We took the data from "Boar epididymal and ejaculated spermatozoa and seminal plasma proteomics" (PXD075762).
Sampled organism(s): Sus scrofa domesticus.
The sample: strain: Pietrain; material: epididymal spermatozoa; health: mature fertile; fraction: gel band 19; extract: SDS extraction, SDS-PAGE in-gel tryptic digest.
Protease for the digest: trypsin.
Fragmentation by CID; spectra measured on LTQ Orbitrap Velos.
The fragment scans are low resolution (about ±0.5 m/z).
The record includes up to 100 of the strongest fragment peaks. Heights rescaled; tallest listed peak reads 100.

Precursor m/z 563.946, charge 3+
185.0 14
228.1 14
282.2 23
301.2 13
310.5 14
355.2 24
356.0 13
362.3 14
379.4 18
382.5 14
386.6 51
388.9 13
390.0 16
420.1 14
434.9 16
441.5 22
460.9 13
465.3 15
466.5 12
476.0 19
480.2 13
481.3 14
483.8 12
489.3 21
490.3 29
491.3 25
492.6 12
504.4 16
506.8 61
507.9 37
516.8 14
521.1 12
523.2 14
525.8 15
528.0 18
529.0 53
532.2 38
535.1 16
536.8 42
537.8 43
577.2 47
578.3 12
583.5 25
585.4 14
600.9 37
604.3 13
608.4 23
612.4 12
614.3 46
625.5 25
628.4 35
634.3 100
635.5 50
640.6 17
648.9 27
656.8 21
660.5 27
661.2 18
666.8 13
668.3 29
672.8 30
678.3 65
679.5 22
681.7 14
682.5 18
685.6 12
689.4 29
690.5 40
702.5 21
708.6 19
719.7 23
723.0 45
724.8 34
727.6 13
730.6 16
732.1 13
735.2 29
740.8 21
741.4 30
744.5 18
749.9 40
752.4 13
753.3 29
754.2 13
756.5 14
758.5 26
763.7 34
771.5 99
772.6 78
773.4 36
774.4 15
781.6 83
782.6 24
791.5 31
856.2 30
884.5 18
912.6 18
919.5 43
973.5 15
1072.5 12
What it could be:
* KGETM(ox)DLQHGSPFVK (prob. 99%)
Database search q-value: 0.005; Protein: L-lactate dehydrogenase (LDHAL6B, A0A0K0KW08); Protein positions: 108-122; Taxon: Sus scrofa; Neutral mass: 1688.816 Da; Specificity: one end was not made by the enzyme
What each peak is:
634.3  y6
771.5  y7
781.6  y14(2+)
678.3  b6
506.8  y9(2+)
529.0  b9(2+)
386.6  y7(2+)
577.2  y5
723.0  b13(2+)
919.5  b8
600.9  b11(2+)
791.5  b7
490.3  y4
753.3  y13(2+)
679.5  b6 13C
578.3  y5 13C